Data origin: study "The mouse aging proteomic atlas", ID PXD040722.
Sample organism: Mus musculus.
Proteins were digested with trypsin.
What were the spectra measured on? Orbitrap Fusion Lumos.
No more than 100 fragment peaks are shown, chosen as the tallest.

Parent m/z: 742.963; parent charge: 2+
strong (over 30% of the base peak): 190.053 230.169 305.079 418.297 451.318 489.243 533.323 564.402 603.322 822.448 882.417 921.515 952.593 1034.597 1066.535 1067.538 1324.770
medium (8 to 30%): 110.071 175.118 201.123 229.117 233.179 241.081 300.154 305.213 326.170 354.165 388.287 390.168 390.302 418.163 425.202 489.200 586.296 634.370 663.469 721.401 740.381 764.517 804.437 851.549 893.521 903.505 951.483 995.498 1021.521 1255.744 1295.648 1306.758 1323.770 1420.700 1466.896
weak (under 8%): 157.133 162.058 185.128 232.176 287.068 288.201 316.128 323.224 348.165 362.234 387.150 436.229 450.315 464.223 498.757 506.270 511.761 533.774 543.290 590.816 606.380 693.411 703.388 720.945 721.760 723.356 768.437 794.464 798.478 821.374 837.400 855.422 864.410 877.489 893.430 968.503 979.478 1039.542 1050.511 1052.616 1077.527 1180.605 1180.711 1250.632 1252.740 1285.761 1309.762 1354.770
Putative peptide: (+304.21)-LDTSTVLK(+304.21) (confidence 0.99)
PTMs: a TMTpro tag on the N-terminus and a TMTpro tag on K8
Formula: C54[13C]14H119N11[15N]4O20
Calculated monoisotopic mass: 1483.9107 Da
Protein: Collagen alpha-1(XII) chain (Col12a1, Q60847)
Stretches of unproven order: none
Assigned peaks: 451.318 [y1 +K(+304.21)], 564.402 [y2 +L], 663.469 [y3 +V], 764.517 [y4 +T], 851.549 [y5 +S], 952.593 [y6 +T], 418.297 [b1 +(+304.21)-L], 533.323 [b2 +D], 634.370 [b3 +T], 721.401 [b4 +S], 822.448 [b5 +T], 921.515 [b6 +V], 1034.597 [b7 +L], 703.388 [b4-H2O], 804.437 [b5-H2O], 903.505 [b6-H2O], 390.302 [a1], 606.380 [a3], 693.411 [a4], 893.521 [a6], 305.213 [cleaved tag]